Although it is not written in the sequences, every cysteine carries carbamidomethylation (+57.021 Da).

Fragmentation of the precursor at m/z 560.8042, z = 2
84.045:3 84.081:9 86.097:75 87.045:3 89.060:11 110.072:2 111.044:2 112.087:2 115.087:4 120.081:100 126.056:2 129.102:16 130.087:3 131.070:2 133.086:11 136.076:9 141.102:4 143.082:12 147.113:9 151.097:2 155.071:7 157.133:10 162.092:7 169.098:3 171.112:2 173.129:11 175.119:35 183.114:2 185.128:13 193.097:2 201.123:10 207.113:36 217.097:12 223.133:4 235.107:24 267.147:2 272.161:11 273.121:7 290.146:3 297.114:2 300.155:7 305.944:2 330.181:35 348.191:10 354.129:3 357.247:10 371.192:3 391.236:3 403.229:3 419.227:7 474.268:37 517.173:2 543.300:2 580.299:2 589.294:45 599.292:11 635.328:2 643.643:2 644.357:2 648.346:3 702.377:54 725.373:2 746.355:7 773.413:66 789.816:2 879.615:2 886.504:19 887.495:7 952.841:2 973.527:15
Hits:
1) FSLAIDAIDR, secure, 99%
Mods: none; Molecular formula: C50H81N13O16; Monoisotopic mass: 1119.5924 Da; Mass error: +1.3 ppm; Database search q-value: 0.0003; Taxon: Verticillium dahliae
What each peak is:
- y1+, 175.119
- y2+, 290.146
- y3+, 403.229
- y4+, 474.268
- y5+, 589.294
- y6+, 702.377
- y7+, 773.413
- y8+, 886.504
- y9+, 973.527
- b2+, 235.107
- b3+, 348.191
- b4+, 419.227
- y2-NH3+, 273.121
- b2-H2O+, 217.097
- b3-H2O+, 330.181
- a2+, 207.113
- a4+, 391.236
- internal LA-CO, 157.133
- internal SL-CO, 173.129
- internal SL-H2O, 183.114
- internal LA, 185.128
- internal SL, 201.123
- internal SLA, 272.161
- internal AID, 300.155
- internal AIDA, 371.192
- imm(L/I), 86.097
- imm(R-NH3), 112.087
- imm(F), 120.081

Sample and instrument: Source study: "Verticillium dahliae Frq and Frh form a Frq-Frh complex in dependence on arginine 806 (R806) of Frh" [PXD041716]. Taxonomy: Verticillium dahliae JR2. Experimental condition: strain: JR2; material: mycelium; medium: simulated xylem medium; time: 2 days; extract: GFP pull-down eluate. The protease used was trypsin. Run on Q Exactive HF. Charge deconvolution was applied to those fragments whose charge was readable.